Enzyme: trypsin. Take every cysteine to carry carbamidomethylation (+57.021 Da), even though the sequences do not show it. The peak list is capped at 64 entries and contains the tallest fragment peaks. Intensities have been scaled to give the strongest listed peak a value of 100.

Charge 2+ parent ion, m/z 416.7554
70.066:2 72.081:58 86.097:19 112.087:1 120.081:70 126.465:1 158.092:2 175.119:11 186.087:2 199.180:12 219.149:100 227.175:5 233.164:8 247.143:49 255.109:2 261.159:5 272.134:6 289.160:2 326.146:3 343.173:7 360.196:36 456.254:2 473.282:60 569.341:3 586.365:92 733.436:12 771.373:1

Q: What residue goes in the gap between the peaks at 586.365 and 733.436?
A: Gap of 147.071 observed, consistent with residue mass 147.068 for phenylalanine (F).

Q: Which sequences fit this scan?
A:
1. VFLIANR (99%)

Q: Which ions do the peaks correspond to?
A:
* 72.081 = immonium V
* 86.097 = immonium L/I
* 112.087 = immonium R-NH3
* 120.081 = immonium F
* 158.092 = y_1-NH3
* 175.119 = y_1
* 186.087 = AN internal
* 199.180 = LI-CO internal
* 219.149 = a_2
* 227.175 = LI internal
* 233.164 = FL-CO internal
* 247.143 = b_2
* 261.159 = FL internal
* 272.134 = y_2-NH3
* 289.160 = y_2
* 343.173 = y_3-NH3
* 360.196 = y_3
* 456.254 = y_4-NH3
* 473.282 = y_4
* 569.341 = y_5-NH3
* 586.365 = y_5
* 733.436 = y_6

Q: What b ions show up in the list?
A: b2.

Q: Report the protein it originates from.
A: Protein kinase C-like (SMACR_04666, A0A8S8ZTD4), residues 872 to 878.